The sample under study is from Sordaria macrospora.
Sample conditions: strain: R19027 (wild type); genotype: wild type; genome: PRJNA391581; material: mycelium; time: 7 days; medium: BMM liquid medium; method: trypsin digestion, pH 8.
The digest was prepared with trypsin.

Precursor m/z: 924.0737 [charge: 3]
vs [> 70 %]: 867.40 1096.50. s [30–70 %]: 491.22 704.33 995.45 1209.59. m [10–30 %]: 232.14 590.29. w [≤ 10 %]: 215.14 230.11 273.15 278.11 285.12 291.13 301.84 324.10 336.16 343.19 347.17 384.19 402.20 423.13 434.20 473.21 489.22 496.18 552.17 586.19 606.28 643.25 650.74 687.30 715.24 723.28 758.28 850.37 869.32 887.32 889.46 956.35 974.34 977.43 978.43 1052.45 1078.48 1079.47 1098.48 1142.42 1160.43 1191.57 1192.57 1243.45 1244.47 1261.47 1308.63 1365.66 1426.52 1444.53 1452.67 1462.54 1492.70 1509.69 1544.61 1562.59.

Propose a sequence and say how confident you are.
1. TAYC(+57.02)FDESWTGSGVITQYNVGSDGR - very high

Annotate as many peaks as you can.
232.14 y2+, 347.17 y3+, 434.20 y4+, 491.22 y5+, 590.29 y6+, 704.33 y7+, 867.40 y8+, 995.45 y9+, 1096.50 y10+, 1209.59 y11+, 1308.63 y12+, 1365.66 y13+, 336.16 b3+, 496.18 b4+, 643.25 b5+, 758.28 b6+, 887.32 b7+, 974.34 b8+, 1160.43 b9+, 1261.47 b10+, 1462.54 b13+, 473.21 y5-H2O+, 687.30 y7-NH3+, 850.37 y8-NH3+, 977.43 y9-H2O+, 978.43 y9-NH3+, 489.22 y9-H2O++, 1078.48 y10-H2O+, 1079.47 y10-NH3+, 1191.57 y11-H2O+, 1192.57 y11-NH3+, 1492.70 y15-NH3+, 869.32 b7-H2O+, 956.35 b8-H2O+, 1142.42 b9-H2O+, 1444.53 b13-H2O+, 215.14 internal-IT, 230.11 internal-TQ, 278.11 internal-YN, 324.10 internal-YC(+57.02), 343.19 internal-ITQ, 423.13 internal-C(+57.02)FD, 552.17 internal-C(+57.02)FDE, 586.19 internal-YC(+57.02)FD

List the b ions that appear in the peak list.
b3, b4, b5, b6, b7, b8, b9, b10 and b13.